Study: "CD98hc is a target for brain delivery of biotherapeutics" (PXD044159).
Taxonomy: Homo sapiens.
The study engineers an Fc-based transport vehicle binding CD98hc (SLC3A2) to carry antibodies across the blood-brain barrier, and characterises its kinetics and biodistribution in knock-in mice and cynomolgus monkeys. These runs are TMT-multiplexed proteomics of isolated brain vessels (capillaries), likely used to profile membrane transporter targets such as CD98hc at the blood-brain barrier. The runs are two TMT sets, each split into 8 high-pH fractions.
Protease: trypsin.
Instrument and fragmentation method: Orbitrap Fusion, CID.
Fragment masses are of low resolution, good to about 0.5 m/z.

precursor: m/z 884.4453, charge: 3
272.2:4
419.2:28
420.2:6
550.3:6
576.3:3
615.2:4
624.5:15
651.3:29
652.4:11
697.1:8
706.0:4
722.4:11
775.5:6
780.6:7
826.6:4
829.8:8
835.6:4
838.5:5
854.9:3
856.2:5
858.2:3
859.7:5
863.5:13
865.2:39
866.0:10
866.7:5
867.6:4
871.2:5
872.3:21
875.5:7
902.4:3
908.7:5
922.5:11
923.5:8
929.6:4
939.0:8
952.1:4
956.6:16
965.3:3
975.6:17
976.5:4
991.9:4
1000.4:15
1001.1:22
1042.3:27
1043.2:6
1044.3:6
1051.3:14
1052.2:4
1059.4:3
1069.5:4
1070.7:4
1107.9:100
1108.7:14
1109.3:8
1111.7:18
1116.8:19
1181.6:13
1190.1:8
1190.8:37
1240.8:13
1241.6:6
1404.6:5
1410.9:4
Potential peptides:
#1 (tmt)-QFAAQTVGNTYGN(deam)FSLATMFPR, probability 60%
#2 (tmt)-QFAAQTVGNTYGNFSLATMFPR at M+1, probability 35%
The extra dalton could be deamidation or an isotope peak.
From protein: UBX domain-containing protein 4 (UBXN4, Q92575); Location: 347-368; Protein's organism: Homo sapiens; Neutral mass: 2650.314 Da
Peak assignments, taking the likeliest candidate: 1107.9 [b19-H2O^2+], 865.2 [b14^2+], 1190.8 [b20^2+], 651.3 [y5], 419.2 [y3], 1001.1 [b17^2+], 975.6 [b7], 956.6 [b16-H2O^2+], 624.5 [b10^2+], 1051.3 [b18^2+], 1181.6 [b20-H2O^2+], 922.5 [y8], 722.4 [y6], 652.4 [y5 13C], 939.0 [y17^2+], 697.1 [b11-H2O^2+], 923.5 [y8 13C], 420.2 [y3 13C], 775.5 [b5], 550.3 [y4], 1404.6 [y12], 1410.9 [b11], 272.2 [y2], 1069.5 [y9], 976.5 [b7 13C], 835.6 [y7], 706.0 [b11^2+], 576.3 [b3]